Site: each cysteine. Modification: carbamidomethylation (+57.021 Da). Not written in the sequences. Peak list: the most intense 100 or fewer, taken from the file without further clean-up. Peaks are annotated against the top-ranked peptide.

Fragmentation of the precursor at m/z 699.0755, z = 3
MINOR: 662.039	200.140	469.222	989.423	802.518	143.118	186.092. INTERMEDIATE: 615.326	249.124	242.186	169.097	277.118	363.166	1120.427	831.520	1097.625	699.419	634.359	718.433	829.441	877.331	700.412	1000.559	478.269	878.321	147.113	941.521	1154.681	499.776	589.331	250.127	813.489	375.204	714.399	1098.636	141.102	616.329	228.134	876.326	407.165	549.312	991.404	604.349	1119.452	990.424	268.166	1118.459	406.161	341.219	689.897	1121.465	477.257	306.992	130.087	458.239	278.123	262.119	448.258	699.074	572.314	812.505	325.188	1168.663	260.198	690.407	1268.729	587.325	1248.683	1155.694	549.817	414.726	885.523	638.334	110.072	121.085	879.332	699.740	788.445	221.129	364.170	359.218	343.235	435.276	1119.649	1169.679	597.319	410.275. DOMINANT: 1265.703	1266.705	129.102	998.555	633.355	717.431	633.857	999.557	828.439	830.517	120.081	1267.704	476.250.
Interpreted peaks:
mz,ion
147.113,y1
260.198,y2
478.269,y4
615.326,y5
714.399,y6
828.439,y7
414.726,y7²⁺
941.521,y8
998.555,y9
499.776,y9²⁺
1097.625,y10
549.312,y10²⁺
1168.663,y11
1265.703,y12
633.355,y12²⁺
689.897,y13²⁺
242.186,b2
343.235,b3
604.349,b5
717.431,b6
359.218,b6²⁺
830.517,b7
1154.681,b11
129.102,y1-H2O
130.087,y1-NH3
597.319,y5-H2O
1248.683,y12-NH3
587.325,b5-NH3
812.505,b7-H2O
813.489,b7-NH3
802.518,a7
699.074,precursor³⁺
141.102,PA-CO internal
169.097,PA internal
200.140,NL-CO internal
221.129,TF-CO internal
228.134,NL internal
249.124,TF internal
262.119,FN internal
268.166,PAV internal
325.188,PAVG internal
341.219,NLI internal
363.166,TFN internal
375.204,FNL internal
469.222,HSML internal
476.250,TFNL internal
110.072,H immonium
120.081,F immonium
121.085,F immonium+i
364.170,TFN internal+i
477.257,TFNL internal+i
549.817,y10²⁺+i
616.329,y5+i
633.857,y12²⁺+i
634.359,y12²⁺+2i
718.433,b6+i
829.441,y7+i
831.520,b7+i
999.557,y9+i
1000.559,y9+2i
1098.636,y10+i
1155.694,b11+i
1266.705,y12+i
1267.704,y12+2i
Putative peptide: LKTFNLIPAVGLNVHSMLK (99%)
Modifications: none
Intensity explained: 79%
Cleavages seen: 15 of 18
Taxon: Homo sapiens
Precursor neutral mass: 2094.205 Da
Order not shown by the fragments: L1-K2, F4-N5, S16-M17

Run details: The biological material was derived from Homo sapiens. Digestion protease: trypsin. Spectra were acquired by HCD fragmentation.